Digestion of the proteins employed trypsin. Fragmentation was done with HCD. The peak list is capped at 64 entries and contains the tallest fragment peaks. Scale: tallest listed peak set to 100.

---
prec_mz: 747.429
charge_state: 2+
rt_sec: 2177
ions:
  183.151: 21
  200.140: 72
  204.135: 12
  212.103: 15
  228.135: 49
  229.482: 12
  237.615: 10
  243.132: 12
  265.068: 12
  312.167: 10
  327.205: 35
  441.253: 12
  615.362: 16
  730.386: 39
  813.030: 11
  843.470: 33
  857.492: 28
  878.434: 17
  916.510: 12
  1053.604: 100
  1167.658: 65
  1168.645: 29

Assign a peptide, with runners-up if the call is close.
NLVNPIIDVVNQR
Chance of being right: 0.99

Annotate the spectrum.
200.140 a2, 212.103 int. NP, 228.135 b2, 327.205 b3, 441.253 b4, 615.362 y5, 730.386 y6, 843.470 y7, 1053.604 y9, 1167.658 y10

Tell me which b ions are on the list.
b2, b3 and b4.